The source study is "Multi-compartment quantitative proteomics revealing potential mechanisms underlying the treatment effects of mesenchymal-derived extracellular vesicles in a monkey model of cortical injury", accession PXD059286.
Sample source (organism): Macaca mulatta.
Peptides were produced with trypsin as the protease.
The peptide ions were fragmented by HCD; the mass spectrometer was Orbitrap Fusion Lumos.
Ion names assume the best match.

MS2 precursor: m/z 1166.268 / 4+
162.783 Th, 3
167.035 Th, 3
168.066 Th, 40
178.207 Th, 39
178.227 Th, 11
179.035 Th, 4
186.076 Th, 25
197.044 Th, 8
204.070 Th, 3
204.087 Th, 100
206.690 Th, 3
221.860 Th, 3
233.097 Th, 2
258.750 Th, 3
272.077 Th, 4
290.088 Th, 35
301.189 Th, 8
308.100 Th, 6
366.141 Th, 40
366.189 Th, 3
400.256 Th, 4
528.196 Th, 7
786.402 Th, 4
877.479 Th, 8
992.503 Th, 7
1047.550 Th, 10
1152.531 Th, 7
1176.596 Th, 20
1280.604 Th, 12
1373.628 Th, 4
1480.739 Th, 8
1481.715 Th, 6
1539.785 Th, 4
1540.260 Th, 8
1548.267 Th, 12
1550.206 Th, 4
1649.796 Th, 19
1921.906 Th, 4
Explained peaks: {"301.189": "y_3 +GPK", "400.256": "y_4 +V", "877.479": "y_9", "992.503": "y_10 +D", "1152.531": "y_11 +C[+57.0215]", "1280.604": "y_12 +Q", "1480.739": "y_14 +TV", "1047.550": "b_9", "1176.596": "b_10 +E", "168.066": "HexNAc-2H2O", "186.076": "HexNAc-H2O", "204.087": "HexNAc", "290.088": "NeuGc-H2O", "308.100": "NeuGc", "366.141": "HexHexNAc", "528.196": "Hex2HexNAc", "1548.267": "Y0^2+", "1649.796": "Y1^2+"}
Interpretation: LSVDKNQYVEPEN[+1564.5397]VTVQC[+57.0215]DSGYGIVGPK with an M+2 precursor - 90%
Mods: an N-glycan of composition HexNAc3Hex4NeuGc1 on N13 and carbamidomethylation on C18 | Matched intensity: 75% | Bonds covered: 9 of 27 | Neutral mass: 4661.043 Da (M+2 peak) | Order not fixed by the main ion series: L1-V9, P11-V14, T15-V16, S20-I24, G26-K28